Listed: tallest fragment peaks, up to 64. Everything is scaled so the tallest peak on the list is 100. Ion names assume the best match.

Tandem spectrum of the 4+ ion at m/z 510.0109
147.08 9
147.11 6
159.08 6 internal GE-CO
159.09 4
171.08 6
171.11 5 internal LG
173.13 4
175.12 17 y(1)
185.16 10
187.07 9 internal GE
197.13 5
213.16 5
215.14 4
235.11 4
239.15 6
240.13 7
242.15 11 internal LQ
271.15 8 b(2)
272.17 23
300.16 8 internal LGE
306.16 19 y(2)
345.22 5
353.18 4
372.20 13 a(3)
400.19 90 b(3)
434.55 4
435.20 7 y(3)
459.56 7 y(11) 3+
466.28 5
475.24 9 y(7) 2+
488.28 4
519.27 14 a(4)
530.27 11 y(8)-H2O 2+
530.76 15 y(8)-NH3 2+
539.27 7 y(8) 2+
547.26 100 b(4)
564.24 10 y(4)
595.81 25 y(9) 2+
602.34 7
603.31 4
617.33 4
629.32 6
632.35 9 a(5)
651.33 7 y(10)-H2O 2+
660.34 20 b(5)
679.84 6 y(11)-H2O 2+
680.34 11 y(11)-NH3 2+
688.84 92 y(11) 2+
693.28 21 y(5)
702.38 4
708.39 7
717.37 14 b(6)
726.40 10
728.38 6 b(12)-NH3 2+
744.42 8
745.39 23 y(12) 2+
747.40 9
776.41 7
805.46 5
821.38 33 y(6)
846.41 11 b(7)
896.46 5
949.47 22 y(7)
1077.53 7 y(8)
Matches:
#1 RNEFLGELQKKEEEMR with an M+1 precursor	0.90
Modifications: none
Calculated monoisotopic mass: 2035.0157 Da
Intensity explained: 78%
Bond coverage: 14 of 15

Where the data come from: The sample material stems from Homo sapiens. Experimental condition: material: lung tissue; clinical group: lung adenocarcinoma tumor; method: nanoLC-MS/MS, Q Exactive Plus, data-dependent, label-free. Proteolytic enzyme: trypsin. The method of fragmentation was HCD.